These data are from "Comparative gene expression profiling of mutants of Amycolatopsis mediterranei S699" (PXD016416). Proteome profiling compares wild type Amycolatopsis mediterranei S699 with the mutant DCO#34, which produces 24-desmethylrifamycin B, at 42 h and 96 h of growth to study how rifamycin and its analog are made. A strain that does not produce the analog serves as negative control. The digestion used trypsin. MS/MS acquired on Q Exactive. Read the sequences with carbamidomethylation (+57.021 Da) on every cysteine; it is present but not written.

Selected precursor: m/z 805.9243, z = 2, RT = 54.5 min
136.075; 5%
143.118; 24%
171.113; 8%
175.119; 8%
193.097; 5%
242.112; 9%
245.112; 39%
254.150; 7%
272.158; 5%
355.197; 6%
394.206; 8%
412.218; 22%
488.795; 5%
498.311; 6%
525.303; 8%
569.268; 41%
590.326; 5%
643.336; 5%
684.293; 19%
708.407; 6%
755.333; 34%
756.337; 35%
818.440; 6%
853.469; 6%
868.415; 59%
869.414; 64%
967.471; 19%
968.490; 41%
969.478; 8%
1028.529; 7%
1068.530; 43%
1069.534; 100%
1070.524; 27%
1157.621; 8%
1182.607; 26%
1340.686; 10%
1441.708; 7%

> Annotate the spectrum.
y1: 175.119
y5: 569.268
y6: 684.293
y7: 755.333
y8: 868.415
y10: 1068.530
b2: 171.113
b3: 272.158
b3-H2O: 254.150
b5-H2O: 412.218
b6-H2O: 525.303
a2: 143.118
imm Y: 136.075
y8 iso1: 869.414

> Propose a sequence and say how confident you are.
GLTGTITVLADSGYSR [0.99]

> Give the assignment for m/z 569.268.
The m/z 569.268 peak is y5, meaning the last 5 residues (SGYSR), charge 1+.

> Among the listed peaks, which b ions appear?
b2 and b3.

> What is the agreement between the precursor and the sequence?
By calculation the m/z is 805.9229, which means an error of +1.8 ppm.